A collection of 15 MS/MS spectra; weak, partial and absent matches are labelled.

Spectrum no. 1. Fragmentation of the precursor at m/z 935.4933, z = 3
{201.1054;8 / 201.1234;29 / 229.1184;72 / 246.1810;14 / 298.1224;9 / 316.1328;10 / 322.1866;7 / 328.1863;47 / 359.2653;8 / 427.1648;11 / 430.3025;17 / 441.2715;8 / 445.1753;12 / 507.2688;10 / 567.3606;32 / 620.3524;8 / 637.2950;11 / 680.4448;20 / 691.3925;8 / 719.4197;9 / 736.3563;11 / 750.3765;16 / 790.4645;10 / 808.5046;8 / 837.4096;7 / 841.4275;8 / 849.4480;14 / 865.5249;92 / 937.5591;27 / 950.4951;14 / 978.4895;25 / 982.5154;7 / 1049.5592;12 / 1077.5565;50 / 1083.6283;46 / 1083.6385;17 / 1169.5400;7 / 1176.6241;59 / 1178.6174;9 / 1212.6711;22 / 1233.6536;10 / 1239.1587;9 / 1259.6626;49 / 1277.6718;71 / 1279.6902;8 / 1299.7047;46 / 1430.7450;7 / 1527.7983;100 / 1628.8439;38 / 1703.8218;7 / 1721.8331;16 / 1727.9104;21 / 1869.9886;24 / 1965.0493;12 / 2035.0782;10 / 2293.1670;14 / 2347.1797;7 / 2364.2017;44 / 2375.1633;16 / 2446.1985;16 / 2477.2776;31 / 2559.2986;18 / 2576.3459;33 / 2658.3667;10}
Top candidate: VEVLAEEAHVVTPMSEFAGQIHAIVK - confident
PTMs: none
Calculated mass: 2803.4579 Da
Observed mass: 2803.458 Da
Ion assignments: y14 (1527.7983), y8 (865.5249), b2 (229.1184), b12 (1277.6718), b11 (1176.6241), b10 (1077.5565), b12-H2O (1259.6626), b3 (328.1863), y12 (1299.7047), y10 (1083.6283), y22 (2364.2017), y15 (1628.8439), y24 (2576.3459), y5 (567.3606), y23 (2477.2776), a2 (201.1234), b9 (978.4895), y11 (1212.6711), y16 (1727.9104), y6 (680.4448), b24 (2559.2986), y4 (430.3025), b23 (2446.1985), b16 (1721.8331), b22 (2375.1633), y2 (246.1810), a9 (950.4951), y21 (2293.1670), internal-PMSE (445.1753), a10 (1049.5592), internal-PMS (316.1328), b25 (2658.3667), y19 (2035.0782), internal-PMS-H2O (298.1224), b8 (841.4275), y7 (808.5046), y3 (359.2653), b4 (441.2715), y18^2 (982.5154), y22-NH3 (2347.1797), y13 (1430.7450), b16-H2O (1703.8218), internal-IHA (322.1866)

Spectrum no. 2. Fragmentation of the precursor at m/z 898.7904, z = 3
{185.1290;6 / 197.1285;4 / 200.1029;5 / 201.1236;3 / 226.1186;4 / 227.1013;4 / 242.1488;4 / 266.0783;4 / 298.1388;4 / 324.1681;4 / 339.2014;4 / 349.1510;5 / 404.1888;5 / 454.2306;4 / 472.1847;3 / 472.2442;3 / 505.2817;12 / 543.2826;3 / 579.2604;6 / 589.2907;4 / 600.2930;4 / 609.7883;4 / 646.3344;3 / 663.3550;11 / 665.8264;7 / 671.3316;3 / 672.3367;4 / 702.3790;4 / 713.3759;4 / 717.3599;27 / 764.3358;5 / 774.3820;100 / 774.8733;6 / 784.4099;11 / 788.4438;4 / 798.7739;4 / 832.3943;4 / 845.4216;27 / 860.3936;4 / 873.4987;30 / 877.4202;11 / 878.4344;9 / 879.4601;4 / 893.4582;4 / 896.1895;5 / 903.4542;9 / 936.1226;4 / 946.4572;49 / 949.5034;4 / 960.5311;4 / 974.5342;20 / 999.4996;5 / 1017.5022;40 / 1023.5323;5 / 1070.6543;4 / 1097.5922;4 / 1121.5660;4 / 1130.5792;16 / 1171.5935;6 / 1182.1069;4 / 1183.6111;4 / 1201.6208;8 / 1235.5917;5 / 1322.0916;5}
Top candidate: FSNM(+15.99)VNAIGAETIQAIATAGPDMQVK via the M+1 peak - likely; else FSNM(+15.99)VN(+0.98)AIGAETIQAIATAGPDMQVK - unlikely
The extra dalton could be deamidation or an isotope peak.
Observed mass: 2693.349 Da (M+1 peak)
Ion assignments (best match): y7 (774.3820), y9 (946.4572), y10 (1017.5022), y6 (717.3599), y8 (845.4216), y11 (1130.5792), y4 (505.2817), y12 (1201.6208), internal-AI (185.1290), b3 (349.1510), internal-QA (200.1029), y10-H2O (999.4996), y12-H2O (1183.6111), internal-AGP (226.1186), internal-IQ (242.1488), y14-NH3^2 (713.3759), internal-PDMQ (472.1847)

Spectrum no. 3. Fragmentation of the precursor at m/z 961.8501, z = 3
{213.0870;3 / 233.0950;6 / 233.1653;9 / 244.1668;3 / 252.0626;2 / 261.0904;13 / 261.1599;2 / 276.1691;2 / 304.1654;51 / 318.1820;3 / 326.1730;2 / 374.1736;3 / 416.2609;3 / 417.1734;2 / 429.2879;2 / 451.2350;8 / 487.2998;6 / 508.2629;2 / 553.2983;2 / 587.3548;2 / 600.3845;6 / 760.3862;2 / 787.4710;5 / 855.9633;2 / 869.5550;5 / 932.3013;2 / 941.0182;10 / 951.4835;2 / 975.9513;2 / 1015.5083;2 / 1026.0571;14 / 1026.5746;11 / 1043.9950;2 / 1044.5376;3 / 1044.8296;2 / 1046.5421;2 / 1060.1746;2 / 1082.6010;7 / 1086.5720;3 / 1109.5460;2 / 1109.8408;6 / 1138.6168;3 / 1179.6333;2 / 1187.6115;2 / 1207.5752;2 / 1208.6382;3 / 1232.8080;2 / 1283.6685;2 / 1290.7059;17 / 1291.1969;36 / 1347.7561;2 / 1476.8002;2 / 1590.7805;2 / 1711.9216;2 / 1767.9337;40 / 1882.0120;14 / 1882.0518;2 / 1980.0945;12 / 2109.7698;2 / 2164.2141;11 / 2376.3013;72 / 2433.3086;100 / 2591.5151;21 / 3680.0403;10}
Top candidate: (+43.01)-FIFGPDLAVLGPHESFNVLSLSAGKPK - likely
Observed mass: 2882.528 Da
Ion assignments: y24 (2433.3086), y23 (2376.3013), b2 (304.1654), y17 (1767.9337), y25^2 iso1 (1291.1969), y25^2 (1290.7059), y20^2 (1026.0571), y19 (1980.0945), y21 (2164.2141), y18^2 (941.0182), internal-IF-CO (233.1653), b3 (451.2350), y21^2 (1082.6010), y8 (787.4710), internal-IFG (318.1820), y24-NH3^2 (1208.6382), y2 (244.1668), internal-PD (213.0870), y14 (1476.8002), internal-IF (261.1599), internal-PDL (326.1730), y16^2 (855.9633), y23-H2O^2 (1179.6333), y6 (587.3548), y13 (1347.7561), y4 (429.2879), b4 (508.2629), a2 (276.1691)

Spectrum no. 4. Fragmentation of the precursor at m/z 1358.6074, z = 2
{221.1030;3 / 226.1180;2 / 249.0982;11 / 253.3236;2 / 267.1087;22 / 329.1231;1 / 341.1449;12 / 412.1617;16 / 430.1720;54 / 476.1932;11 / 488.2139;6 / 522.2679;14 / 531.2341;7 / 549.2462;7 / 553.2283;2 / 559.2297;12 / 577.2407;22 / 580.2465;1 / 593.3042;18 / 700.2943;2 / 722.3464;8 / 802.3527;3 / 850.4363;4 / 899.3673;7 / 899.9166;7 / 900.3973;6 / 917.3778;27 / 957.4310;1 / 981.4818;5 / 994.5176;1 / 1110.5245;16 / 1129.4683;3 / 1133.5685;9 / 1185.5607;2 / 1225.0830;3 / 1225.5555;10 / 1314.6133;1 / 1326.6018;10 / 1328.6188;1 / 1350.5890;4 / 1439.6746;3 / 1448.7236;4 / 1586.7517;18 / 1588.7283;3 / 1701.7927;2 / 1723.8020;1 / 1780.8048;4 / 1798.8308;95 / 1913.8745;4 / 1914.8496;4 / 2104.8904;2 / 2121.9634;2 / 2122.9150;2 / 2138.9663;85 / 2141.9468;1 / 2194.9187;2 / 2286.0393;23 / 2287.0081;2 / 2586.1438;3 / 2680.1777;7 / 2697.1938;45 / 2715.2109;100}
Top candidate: EHYFPQDPDFITDEMKEAPSYR via the M+1 peak - confident
PTMs: none
Calculated mass: 2714.1959 Da
Observed mass: 2715.200 Da (M+1 peak)
Ion assignments: precursor (2715.2109), y15 (1798.8308), y18 (2138.9663), b3 (430.1720), b7 (917.3778), y19 (2286.0393), b4 (577.2407), b2 (267.1087), y5 (593.3042), y13 (1586.7517), b3-H2O (412.1617), y9 (1110.5245), y4 (522.2679), b4-H2O (559.2297), internal-PQD (341.1449), b2-H2O (249.0982), y11 (1326.6018), y10 (1225.5555), y6 (722.3464), b7-H2O (899.3673), y15^2 (899.9166), a4 (549.2462), internal-FPQD (488.2139), y8 (981.4818), y16 (1913.8745), y15-H2O (1780.8048), y7 (850.4363), y21 (2586.1438), y12 (1439.6746), b6 (802.3527), b9 (1129.4683), internal-PQDPDF (700.2943), b17 (2122.9150), internal-PQDPD (553.2283), y18-NH3 (2121.9634), internal-PQ (226.1180), y14 (1701.7927), b17-H2O (2104.8904), y16^2 (957.4310)

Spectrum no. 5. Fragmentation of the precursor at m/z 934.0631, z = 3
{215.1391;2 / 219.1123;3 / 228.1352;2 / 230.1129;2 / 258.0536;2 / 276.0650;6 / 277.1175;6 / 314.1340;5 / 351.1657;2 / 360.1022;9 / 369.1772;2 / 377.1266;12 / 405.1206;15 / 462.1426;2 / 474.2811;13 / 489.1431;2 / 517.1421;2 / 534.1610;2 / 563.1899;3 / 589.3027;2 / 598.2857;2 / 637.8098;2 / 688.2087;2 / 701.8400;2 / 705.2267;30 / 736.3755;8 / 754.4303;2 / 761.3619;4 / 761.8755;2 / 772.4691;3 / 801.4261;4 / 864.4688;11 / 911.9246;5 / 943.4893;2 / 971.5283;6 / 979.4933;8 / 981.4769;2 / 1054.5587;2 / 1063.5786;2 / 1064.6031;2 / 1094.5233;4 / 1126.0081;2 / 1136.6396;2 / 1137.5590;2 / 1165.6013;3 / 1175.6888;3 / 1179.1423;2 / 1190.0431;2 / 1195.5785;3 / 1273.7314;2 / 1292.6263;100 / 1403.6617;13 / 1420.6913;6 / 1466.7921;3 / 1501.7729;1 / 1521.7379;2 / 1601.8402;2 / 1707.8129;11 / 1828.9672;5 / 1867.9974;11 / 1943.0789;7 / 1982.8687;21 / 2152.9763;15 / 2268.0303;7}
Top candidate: C(+57.02)N(-17.03)FENGLC(+57.02)DWTQPTDDKFDWIR - likely
Observed mass: 2799.167 Da
Ion assignments: y10 (1292.6263), b6 (705.2267), y15 (1982.8687), b3 (405.1206), y17 (2152.9763), y3 (474.2811), y11-NH3 (1403.6617), a3 (377.1266), y6 (864.4688), y13 (1707.8129), y5 (736.3755), y7 (979.4933), y11 (1420.6913), internal-C(+57.02)D (276.0650), internal-FE (277.1175), y14^2 (911.9246), internal-PTD (314.1340), y8 (1094.5233), y12^2 (761.3619), internal-C(+57.02)DWT (563.1899), y9 (1195.5785), y12 (1521.7379), b2 (258.0536), b4 (534.1610), b6-NH3 (688.2087), y10-H2O^2 (637.8098), y11-H2O^2 (701.8400), b4-NH3 (517.1421), internal-TQ (230.1129), y4 (589.3027), internal-C(+57.02)DW (462.1426), y9^2 (598.2857)

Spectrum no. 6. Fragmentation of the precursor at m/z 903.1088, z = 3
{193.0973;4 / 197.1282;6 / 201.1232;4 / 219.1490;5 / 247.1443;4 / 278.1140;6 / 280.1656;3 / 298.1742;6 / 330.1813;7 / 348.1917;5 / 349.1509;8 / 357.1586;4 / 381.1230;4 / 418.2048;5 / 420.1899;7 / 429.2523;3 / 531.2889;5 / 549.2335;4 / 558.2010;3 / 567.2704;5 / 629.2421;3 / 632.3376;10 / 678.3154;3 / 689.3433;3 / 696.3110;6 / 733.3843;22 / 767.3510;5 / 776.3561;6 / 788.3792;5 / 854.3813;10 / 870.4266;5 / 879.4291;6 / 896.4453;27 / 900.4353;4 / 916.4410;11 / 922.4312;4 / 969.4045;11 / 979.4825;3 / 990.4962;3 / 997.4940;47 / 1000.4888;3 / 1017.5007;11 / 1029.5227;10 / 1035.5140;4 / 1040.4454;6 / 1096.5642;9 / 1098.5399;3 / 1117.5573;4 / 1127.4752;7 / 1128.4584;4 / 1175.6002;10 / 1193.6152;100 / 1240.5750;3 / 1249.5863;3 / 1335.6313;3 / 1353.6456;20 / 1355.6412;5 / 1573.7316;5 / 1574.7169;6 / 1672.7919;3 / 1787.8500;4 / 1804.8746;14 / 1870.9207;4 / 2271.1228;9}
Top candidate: VFTVMENTLVGYC(+57.02)PVTYTTLNER - confident
PTMs: carbamidomethylation on C13
Calculated mass: 2706.3033 Da
Observed mass: 2706.305 Da
Ion assignments: y10 (1193.6152), y8 (997.4940), y7 (896.4453), y6 (733.3843), y11 (1353.6456), b9-H2O (1017.5007), y5 (632.3376), y10-H2O (1175.6002), y9 (1096.5642), b3-H2O (330.1813), internal-PVT (298.1742), internal-PV (197.1282), y4 (531.2889), y3 (418.2048), b3 (348.1917), a2 (219.1490), y13 (1573.7316), internal-C(+57.02)PV (357.1586), b9 (1035.5140), b2 (247.1443), internal-TV (201.1232), internal-GYC(+57.02) (381.1230), b8 (922.4312), b10-NH3 (1117.5573), internal-PVT-H2O (280.1656), b4-H2O (429.2523), y8-H2O (979.4825), y11-H2O (1335.6313), y14 (1672.7919)

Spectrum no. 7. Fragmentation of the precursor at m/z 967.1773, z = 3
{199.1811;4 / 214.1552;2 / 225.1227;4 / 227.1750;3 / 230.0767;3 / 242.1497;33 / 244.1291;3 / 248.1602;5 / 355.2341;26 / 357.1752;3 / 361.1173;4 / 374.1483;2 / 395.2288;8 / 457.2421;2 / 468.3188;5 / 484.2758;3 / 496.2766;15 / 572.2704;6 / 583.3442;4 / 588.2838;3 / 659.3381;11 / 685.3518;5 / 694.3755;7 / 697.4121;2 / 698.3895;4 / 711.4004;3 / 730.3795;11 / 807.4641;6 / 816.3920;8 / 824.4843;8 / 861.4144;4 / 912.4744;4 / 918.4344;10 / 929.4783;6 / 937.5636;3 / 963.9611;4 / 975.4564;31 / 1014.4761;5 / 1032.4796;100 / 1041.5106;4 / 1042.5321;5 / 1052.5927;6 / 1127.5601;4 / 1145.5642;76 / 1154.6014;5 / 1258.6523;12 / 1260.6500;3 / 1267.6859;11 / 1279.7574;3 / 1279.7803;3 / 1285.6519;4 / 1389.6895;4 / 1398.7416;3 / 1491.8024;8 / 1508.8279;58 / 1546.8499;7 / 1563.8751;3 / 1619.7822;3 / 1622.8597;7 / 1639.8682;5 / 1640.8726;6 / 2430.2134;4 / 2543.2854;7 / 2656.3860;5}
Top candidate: none found
Observed mass: 2898.510 Da

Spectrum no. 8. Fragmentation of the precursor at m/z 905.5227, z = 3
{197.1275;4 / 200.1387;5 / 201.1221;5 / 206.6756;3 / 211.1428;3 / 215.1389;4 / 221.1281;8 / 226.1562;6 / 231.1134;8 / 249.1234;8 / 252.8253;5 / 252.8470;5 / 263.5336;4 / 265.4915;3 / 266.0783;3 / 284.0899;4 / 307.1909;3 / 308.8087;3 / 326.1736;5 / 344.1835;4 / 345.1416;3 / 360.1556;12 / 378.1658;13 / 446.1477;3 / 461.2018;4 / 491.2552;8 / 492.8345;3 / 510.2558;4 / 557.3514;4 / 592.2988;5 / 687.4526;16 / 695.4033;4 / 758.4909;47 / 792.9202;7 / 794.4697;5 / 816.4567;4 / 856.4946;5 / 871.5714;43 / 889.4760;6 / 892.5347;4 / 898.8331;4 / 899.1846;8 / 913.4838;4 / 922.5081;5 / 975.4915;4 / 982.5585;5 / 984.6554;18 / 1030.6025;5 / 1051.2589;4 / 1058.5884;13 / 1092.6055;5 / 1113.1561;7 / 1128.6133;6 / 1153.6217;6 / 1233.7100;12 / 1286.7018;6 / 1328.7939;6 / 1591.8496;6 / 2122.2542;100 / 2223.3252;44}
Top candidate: FTEITPKIVQEVSEQLIALLRGTK via the M+1 peak - confident
PTMs: none
Calculated mass: 2712.5426 Da
Observed mass: 2713.546 Da (M+1 peak)
Ion assignments: y19 (2122.2542), y7 (758.4909), y20 (2223.3252), y8 (871.5714), y9 (984.6554), y6 (687.4526), b3 (378.1658), b3-H2O (360.1556), b22^2 (1233.7100), a2 (221.1281), b2-H2O (231.1134), b4 (491.2552), b2 (249.1234), precursor-H2O^3 (899.1846), b14-NH3^2 (792.9202), internal-PK (226.1562), y12 (1328.7939), b11 (1286.7018), internal-TEI-H2O (326.1736), b5 (592.2988), internal-IT-H2O (197.1275), b16-NH3^2 (913.4838), y16^2 (892.5347), y5-NH3 (557.3514), internal-TEI (344.1835), internal-IT (215.1389), y9^2 (492.8345), internal-SEQ (345.1416)

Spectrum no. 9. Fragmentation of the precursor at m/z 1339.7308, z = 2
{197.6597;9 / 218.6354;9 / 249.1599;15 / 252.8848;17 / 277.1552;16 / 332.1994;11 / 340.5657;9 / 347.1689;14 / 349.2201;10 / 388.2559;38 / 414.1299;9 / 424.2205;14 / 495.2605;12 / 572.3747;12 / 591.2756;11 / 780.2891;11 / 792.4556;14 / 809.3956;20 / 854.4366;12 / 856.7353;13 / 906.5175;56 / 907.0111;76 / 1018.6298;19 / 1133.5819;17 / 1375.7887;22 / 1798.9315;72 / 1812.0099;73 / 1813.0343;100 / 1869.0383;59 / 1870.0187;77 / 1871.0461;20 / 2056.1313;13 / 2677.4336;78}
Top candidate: YIFAQWGPPLESNGVLLGYAIAAVK via the M+1 peak - probable
PTMs: none
Calculated mass: 2676.4316 Da
Observed mass: 2677.447 Da (M+1 peak)
Ion assignments: precursor (2677.4336), y18^2 iso1 (907.0111), y18 (1812.0099), y19 (1869.0383), y18^2 (906.5175), y4 (388.2559), y14 (1375.7887), b6 (809.3956), y10 (1018.6298), b2 (277.1552), a2 (249.1599), y8 (792.4556), internal-FAQ (347.1689), b3 (424.2205), b4 (495.2605), y6 (572.3747)

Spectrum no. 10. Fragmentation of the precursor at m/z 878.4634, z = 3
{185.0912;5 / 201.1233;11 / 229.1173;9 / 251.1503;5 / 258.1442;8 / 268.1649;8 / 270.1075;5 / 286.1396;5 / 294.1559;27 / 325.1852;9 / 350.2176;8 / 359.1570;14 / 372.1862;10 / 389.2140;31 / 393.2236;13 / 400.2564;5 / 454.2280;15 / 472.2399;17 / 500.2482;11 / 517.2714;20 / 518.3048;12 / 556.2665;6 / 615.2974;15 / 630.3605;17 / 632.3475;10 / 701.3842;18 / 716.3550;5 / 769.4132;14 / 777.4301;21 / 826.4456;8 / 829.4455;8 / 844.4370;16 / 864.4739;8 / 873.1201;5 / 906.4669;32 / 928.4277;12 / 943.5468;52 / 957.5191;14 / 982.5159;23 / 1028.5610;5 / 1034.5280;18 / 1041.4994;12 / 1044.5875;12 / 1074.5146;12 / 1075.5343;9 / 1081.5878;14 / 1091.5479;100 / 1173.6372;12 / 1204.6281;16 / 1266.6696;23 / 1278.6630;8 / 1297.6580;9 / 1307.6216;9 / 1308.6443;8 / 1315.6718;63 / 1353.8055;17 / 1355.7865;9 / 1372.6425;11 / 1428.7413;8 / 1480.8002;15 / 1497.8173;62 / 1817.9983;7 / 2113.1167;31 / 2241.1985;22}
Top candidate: GTEALKTPTTSLDLLGQEFLQNQK via the M+1 peak - confident
PTMs: none
Calculated mass: 2631.3756 Da
Observed mass: 2632.368 Da (M+1 peak)
Ion assignments: y9 (1091.5479), b13 (1315.6718), y7 (906.4669), y3 (389.2140), b10-H2O (982.5159), y6 (777.4301), y4 (517.2714), b7 (701.3842), y8 (1034.5280), y5 (630.3605), b5 (472.2399), y10 (1204.6281), internal-PTTSLD (615.2974), b5-H2O (454.2280), b4 (359.1570), y9-NH3 (1074.5146), internal-SL (201.1233), y4-NH3 (500.2482), y3-NH3 (372.1862), b13-H2O (1297.6580), internal-LD (229.1173), b14 (1428.7413), y2-NH3 (258.1442), b3-H2O (270.1075)

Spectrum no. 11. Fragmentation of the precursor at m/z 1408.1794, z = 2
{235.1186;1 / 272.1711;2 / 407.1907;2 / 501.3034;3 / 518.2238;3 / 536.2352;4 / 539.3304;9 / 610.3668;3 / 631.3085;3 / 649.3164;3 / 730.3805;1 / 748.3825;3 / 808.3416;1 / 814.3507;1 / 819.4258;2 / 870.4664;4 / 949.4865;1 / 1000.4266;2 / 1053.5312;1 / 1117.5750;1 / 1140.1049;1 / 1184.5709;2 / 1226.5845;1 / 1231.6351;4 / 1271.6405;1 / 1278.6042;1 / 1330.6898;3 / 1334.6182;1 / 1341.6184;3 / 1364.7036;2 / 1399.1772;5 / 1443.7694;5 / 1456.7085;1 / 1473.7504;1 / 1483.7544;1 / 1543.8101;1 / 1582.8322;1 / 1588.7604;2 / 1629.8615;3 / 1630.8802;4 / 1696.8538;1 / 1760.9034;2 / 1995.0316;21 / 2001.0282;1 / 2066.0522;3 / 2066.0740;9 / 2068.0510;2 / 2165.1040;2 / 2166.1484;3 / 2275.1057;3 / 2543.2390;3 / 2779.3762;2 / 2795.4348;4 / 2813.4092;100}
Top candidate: GVDNSFGHWLLDFSTAIEHQHYIK via the M+1 peak - probable
PTMs: none
Calculated mass: 2813.3562 Da
Observed mass: 2814.344 Da (M+1 peak)
Ion assignments: precursor-NH3^2 (1399.1772), y21 (2543.2390), b12 (1341.6184), y13 (1588.7604), b9 (1000.4266), y12 (1473.7504), y16 (2001.0282), b8 (814.3507), b23^2 (1334.6182), b11 (1226.5845), y12-NH3 (1456.7085)

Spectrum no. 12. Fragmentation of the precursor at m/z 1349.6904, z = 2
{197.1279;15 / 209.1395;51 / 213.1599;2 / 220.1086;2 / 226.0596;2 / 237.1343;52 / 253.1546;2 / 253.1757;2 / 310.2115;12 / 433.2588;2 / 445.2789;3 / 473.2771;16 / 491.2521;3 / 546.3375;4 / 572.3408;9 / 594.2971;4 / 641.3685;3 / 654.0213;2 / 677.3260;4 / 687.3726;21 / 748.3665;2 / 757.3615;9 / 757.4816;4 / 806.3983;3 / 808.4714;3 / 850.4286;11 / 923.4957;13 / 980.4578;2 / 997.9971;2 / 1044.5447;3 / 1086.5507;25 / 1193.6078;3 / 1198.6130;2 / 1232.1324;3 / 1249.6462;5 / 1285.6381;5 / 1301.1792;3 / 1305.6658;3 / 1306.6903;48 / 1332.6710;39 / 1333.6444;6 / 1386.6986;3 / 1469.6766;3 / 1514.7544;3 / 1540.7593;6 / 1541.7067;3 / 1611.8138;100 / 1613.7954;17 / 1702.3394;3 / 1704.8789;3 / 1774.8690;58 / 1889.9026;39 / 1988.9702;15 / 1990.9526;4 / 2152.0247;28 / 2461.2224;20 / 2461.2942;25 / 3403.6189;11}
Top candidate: HVPVIYVDYPGATSLSQIYGTFNR via the M+1 peak - confident
PTMs: none
Calculated mass: 2696.3599 Da
Observed mass: 2697.366 Da (M+1 peak)
Ion assignments: y15 (1611.8138), y16 (1774.8690), b2 (237.1343), a2 (209.1395), y17 (1889.9026), y19 (2152.0247), b9 (1086.5507), internal-PVIYVD (687.3726), y22 (2461.2224), internal-PVIY (473.2771), internal-VP (197.1279), y18 (1988.9702), b8 (923.4957), internal-PVI (310.2115), b16^2 (850.4286), y6 (757.3615), internal-PVIYV (572.3408), y11 (1285.6381), b5 (546.3375), y5 (594.2971), b7 (808.4714), internal-IYVD (491.2521), y15^2 (806.3983), y14 (1514.7544), y12 (1386.6986), y10 (1198.6130), b4 (433.2588), internal-VI (213.1599)

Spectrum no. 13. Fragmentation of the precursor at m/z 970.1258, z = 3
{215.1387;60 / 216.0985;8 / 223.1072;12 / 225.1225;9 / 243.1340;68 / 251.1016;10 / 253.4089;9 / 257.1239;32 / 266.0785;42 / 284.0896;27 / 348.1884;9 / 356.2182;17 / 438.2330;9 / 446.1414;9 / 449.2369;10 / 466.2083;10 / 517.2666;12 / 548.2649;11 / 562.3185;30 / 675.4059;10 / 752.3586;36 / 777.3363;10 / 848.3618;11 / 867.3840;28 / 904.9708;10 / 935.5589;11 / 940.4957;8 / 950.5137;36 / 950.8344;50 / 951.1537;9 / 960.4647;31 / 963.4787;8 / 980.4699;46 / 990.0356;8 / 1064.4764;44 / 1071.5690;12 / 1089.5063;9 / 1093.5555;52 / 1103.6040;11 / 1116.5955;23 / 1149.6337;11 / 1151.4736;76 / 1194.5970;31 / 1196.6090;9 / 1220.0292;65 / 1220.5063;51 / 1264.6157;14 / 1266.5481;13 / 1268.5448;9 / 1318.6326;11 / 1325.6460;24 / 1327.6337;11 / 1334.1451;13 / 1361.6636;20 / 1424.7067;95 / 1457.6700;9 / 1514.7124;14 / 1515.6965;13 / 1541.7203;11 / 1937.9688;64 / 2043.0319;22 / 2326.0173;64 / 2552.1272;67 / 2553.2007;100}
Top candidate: ELILNC(+57.02)C(+57.02)TEFIHLISSEANDVC(+57.02)NR via the M+1 peak - probable
PTMs: carbamidomethylation on C6, carbamidomethylation on C7 and carbamidomethylation on C22
Calculated mass: 2906.3361 Da
Observed mass: 2907.356 Da (M+1 peak)
Ion assignments: y10 (1151.4736), b2 (243.1340), y21 (2552.1272), y20^2 (1220.0292), a2 (215.1387), b3 (356.2182), y13 (1514.7124), y7 (848.3618), y4 (548.2649), y6 (777.3363), b2-H2O (225.1225)

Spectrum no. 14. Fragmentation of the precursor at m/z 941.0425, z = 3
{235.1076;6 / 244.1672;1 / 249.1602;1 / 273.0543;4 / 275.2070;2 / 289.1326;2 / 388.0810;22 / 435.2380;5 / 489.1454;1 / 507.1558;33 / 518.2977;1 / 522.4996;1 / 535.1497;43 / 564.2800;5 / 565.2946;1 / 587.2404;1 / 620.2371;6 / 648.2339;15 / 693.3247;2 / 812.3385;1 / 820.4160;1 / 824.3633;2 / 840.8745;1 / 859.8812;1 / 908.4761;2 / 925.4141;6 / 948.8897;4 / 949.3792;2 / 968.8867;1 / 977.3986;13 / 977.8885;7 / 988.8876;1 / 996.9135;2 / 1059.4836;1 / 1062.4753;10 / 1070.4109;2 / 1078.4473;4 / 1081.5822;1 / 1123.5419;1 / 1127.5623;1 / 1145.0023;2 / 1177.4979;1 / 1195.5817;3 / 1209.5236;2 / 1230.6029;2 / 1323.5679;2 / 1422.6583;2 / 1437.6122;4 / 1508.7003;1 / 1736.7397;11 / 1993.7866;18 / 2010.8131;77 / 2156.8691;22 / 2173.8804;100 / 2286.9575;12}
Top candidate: C(+39.99)EDFIYGGC(+57.02)GGNANNFHTMEEC(+57.02)KK - likely
Observed mass: 2820.106 Da
Ion assignments: y19 (2173.8804), y18 (2010.8131), b4 (535.1497), a4 (507.1558), y19-NH3 (2156.8691), b3 (388.0810), y18-NH3 (1993.7866), b5 (648.2339), y17^2 (977.3986), y20 (2286.9575), y15 (1736.7397), y8 (1062.4753), a5 (620.2371), y7 (925.4141), y3 (435.2380), y4 (564.2800), y16^2 (948.8897), b2 (273.0543), y19-H2O^2 (1078.4473), y11 (1437.6122), y6 (824.3633), internal-C(+57.02)K (289.1326), y9 (1209.5236), y5 (693.3247), y18-H2O^2 (996.9135), y10 (1323.5679), y2 (275.2070), y17-NH3^2 (968.8867), y15-H2O^2 (859.8812)

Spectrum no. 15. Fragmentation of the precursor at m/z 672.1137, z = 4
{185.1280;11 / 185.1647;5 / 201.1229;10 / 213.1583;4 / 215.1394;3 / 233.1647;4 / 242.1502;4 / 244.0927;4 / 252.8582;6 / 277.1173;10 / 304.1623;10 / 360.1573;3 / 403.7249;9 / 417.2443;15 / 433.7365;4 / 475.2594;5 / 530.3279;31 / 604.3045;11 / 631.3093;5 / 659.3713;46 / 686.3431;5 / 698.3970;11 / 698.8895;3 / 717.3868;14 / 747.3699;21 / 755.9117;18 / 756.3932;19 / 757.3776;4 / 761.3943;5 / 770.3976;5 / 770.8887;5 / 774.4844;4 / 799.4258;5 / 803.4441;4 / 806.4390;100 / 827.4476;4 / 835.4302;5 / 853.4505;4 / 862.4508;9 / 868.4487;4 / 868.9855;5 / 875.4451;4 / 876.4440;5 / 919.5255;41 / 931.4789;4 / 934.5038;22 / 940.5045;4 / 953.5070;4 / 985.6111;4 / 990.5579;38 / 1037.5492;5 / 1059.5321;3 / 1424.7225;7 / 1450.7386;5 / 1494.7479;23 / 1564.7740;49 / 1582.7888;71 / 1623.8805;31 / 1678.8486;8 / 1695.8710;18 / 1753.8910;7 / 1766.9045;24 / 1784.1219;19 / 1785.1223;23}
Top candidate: none found
Observed mass: 2684.426 Da

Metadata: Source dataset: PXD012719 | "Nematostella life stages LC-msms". Source organism: Nematostella vectensis. Proteins were cut into peptides with trypsin. Mass spectrometer: Q Exactive. The software merged each recognised isotope cluster into one peak at charge 1.